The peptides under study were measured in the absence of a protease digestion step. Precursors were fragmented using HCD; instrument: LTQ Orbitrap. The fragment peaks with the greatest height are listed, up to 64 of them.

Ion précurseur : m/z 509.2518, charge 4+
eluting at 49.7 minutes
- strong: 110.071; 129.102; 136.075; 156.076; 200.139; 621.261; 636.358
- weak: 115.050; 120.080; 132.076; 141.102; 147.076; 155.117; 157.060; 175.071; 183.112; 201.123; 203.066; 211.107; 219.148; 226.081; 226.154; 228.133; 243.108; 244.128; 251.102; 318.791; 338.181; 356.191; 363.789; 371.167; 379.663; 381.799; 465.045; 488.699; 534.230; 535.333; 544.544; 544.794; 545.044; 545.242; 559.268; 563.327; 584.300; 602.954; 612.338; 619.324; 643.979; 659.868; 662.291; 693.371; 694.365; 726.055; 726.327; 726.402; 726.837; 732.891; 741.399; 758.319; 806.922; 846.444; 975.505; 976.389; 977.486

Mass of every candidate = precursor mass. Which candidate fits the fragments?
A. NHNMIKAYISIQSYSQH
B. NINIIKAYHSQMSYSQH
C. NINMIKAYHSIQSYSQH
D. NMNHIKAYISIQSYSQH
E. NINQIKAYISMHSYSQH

Option: E; peptide: NINQIKAYISMHSYSQH.

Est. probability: 0.98
Fragment annotation: 136.075 is immonium Y, 110.071 is immonium H, 156.076 is y1, 200.139 is a2, 621.261 is y5, 251.102 is internal SY, 243.108 is internal NQ, 488.699 is y8²⁺, 379.663 is y6²⁺, 758.319 is y6, 183.112 is internal IS-H2O, 545.242 is y9²⁺, 662.291 is y11²⁺, 976.389 is y8, 534.230 is y4, 371.167 is y3, 602.954 is y15³⁺, 211.107 is b2-NH3, 228.133 is b2, 356.191 is internal INQ, 201.123 is internal IS